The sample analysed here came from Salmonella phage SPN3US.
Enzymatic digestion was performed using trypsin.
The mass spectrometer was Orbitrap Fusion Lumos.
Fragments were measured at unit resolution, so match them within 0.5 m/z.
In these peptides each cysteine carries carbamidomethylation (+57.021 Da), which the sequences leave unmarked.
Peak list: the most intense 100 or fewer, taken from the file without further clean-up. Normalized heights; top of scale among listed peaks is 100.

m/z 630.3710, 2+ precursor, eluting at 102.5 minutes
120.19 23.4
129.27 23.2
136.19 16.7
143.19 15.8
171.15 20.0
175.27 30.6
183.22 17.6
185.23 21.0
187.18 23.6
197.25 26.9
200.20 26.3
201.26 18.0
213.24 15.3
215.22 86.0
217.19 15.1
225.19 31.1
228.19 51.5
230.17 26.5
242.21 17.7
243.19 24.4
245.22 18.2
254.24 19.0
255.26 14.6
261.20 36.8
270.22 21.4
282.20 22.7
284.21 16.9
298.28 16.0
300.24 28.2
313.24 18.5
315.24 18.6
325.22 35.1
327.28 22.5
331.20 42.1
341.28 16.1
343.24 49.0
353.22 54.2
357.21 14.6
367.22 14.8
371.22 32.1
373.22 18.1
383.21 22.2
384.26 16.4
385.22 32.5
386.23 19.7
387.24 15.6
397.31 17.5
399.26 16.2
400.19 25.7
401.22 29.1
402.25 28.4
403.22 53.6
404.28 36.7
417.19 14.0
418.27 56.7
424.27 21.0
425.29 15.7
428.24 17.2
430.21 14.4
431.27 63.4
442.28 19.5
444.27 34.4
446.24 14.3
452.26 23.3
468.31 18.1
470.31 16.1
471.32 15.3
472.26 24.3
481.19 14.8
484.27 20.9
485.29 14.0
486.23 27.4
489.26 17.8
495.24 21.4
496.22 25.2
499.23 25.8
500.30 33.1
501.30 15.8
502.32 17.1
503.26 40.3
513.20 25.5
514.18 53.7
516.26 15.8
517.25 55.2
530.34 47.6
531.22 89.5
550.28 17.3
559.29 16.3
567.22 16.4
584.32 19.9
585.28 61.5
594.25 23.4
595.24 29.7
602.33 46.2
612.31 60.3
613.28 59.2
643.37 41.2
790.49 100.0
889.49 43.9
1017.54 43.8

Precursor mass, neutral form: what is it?
1258.727 Da [(m/z − 1.00728) × 2].

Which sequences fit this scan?
ELGAVFLVGIGGK
Confidence: 99%
Other candidates: nothing close

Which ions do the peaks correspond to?
120.19 = imm. F, 215.22 = a(2), 225.19 = b(2)-H2O, 243.19 = b(2) or y(3)-H2O, 261.20 = y(3), 282.20 = b(3)-H2O, 300.24 = b(3), 343.24 = a(4), 353.22 = b(4)-H2O, 357.21 = y(4)-NH3, 371.22 = b(4), 431.27 = y(5), 442.28 = a(5), 452.26 = b(5)-H2O, 470.31 = b(5), 530.34 = y(6), 643.37 = y(7), 790.49 = y(8), 889.49 = y(9), 1017.54 = y(11)

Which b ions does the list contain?
b3, b4 and b5.

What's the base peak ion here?
m/z 790.49, ion y(8), the last 8 residues (FLVGIGGK), charge 1+.

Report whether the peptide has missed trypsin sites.
It has none.